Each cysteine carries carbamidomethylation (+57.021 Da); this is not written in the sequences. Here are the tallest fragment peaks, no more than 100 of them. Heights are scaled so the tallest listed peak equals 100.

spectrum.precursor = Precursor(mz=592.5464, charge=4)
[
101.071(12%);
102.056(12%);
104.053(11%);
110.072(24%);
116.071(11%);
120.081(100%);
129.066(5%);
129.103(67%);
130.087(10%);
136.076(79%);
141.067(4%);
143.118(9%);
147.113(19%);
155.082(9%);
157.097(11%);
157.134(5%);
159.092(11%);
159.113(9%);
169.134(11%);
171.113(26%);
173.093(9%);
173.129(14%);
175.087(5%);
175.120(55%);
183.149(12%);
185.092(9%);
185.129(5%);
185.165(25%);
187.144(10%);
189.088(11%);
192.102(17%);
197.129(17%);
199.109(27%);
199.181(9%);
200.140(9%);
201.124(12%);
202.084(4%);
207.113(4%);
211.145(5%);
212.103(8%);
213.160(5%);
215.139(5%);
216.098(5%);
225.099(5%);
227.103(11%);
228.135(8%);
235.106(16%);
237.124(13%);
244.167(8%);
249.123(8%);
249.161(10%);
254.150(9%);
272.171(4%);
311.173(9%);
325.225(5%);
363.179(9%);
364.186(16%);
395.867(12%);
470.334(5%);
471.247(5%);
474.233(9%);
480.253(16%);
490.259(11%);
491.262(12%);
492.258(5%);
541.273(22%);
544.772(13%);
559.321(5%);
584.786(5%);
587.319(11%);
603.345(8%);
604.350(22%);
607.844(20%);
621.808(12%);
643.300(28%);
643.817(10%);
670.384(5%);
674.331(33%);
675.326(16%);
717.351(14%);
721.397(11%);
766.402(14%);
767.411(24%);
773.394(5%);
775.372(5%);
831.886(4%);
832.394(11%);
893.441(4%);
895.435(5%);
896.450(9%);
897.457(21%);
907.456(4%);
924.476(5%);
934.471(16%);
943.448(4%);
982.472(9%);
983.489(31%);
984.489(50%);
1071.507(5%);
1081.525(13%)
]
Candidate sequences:
* KTFNITNDFTPEEEEQIRR (0.99)
Mods: none
Theoretical neutral mass: 2366.1503 Da
Precursor mass error: +2.6 ppm
Explained intensity: 26%
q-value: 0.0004
Protein match: E3 ubiquitin ligase complex SCF subunit scon-3 (scon-3, Q8NK13)
Organism: Neurospora crassa
Precursor neutral mass: 2366.156 Da
Peak annotations: 175.120 = y1+, 480.253 = y7++, 544.772 = y8++, 395.867 = y9+++, 643.817 = y10++, 717.351 = y11++, 831.886 = y13++, 491.262 = b4+, 604.350 = b5+, 934.471 = b8+, 1081.525 = b9+, 541.273 = b9++, 471.247 = y7-H2O++, 1071.507 = y8-NH3+, 584.786 = y9-NH3++, 474.233 = b4-NH3+, 587.319 = b5-NH3+, 101.071 = Q immonium, 102.056 = E immonium, 120.081 = F immonium

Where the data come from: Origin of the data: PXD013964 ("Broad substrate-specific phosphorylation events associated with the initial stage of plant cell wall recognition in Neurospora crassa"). Organism(s): Neurospora crassa. Recorded for this sample: strain: FGSC 2489; genotype: wild type; medium: Vogel's salts, pre-grown on 2% sucrose; treatment: D-xylose; dose: 2 mM; time: 2 minute. Proteolysis: trypsin. These spectra were measured on Q Exactive.